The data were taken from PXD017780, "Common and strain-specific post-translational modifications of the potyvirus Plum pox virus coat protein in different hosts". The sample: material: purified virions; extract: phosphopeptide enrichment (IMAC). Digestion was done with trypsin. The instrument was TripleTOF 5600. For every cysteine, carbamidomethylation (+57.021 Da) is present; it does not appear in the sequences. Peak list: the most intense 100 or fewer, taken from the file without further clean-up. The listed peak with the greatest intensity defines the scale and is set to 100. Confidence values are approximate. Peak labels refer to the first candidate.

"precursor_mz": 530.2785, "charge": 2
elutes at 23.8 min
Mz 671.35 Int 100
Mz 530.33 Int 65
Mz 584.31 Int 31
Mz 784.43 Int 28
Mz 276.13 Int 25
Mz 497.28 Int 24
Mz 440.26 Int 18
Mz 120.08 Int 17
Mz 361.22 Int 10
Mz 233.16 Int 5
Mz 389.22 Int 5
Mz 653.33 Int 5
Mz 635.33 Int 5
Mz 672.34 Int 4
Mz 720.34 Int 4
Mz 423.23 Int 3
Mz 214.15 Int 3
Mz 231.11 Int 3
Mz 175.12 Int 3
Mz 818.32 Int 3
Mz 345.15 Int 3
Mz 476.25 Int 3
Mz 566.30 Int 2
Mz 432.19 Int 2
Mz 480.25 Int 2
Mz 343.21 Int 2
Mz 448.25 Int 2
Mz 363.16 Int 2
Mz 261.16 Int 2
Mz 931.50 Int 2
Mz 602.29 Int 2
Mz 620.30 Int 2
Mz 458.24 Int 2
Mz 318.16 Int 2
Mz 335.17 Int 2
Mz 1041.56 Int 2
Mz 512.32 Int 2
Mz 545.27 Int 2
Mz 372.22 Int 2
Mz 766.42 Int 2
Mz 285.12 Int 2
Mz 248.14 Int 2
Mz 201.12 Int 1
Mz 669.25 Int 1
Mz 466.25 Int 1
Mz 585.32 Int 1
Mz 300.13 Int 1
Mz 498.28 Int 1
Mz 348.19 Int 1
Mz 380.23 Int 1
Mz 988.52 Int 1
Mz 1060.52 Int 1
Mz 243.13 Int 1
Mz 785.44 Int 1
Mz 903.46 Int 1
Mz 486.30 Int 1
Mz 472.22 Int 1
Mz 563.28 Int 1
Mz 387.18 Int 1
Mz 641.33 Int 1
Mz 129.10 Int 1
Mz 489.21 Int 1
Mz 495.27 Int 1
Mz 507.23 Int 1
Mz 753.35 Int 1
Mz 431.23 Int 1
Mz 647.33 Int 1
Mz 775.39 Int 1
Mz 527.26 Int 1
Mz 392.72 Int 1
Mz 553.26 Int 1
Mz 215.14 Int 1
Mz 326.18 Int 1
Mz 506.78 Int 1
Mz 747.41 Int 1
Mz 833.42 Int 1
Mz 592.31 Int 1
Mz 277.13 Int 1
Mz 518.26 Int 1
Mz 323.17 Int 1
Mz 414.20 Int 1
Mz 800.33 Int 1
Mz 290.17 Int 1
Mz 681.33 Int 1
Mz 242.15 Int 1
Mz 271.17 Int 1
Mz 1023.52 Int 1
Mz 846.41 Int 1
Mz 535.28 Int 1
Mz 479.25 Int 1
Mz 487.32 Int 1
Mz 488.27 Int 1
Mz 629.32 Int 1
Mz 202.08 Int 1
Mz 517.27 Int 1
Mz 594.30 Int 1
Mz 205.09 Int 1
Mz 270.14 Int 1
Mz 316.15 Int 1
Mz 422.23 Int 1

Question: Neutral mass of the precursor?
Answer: 1058.542 Da, from (m/z − 1.00728) × 2.

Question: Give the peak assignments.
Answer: 175.12 -> y1 +R | 343.21 -> y3 +PA | 440.26 -> y4 +P | 497.28 -> y5 +G | 584.31 -> y6 +S | 671.35 -> y7 +S | 784.43 -> y8 +I | 392.72 -> y8²⁺ | 931.50 -> y9 +F | 466.25 -> y9²⁺ | 988.52 -> y10 +G | 276.13 -> b3 +AGF | 389.22 -> b4 +I | 476.25 -> b5 +S | 563.28 -> b6 +S | 620.30 -> b7 +G | 326.18 -> y3-NH3 | 423.23 -> y4-NH3 | 480.25 -> y5-NH3 | 566.30 -> y6-H2O | 653.33 -> y7-H2O | 766.42 -> y8-H2O | 458.24 -> b5-H2O | 545.27 -> b6-H2O | 602.29 -> b7-H2O | 248.14 -> a3 | 361.22 -> a4 | 448.25 -> a5 | 535.28 -> a6 | 592.31 -> a7 | 201.12 -> internal IS | 233.16 -> internal FI-CO | 261.16 -> internal FI | 323.17 -> internal GPPA | 120.08 -> imm F | 498.28 -> y5 iso1 | 585.32 -> y6 iso1 | 672.34 -> y7 iso1

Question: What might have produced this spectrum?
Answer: AGFISSGPPAR, 0.99

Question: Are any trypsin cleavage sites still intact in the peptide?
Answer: Zero missed sites.

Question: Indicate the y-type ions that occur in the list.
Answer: y1, y3, y4, y5, y6, y7, y8, y9 and y10.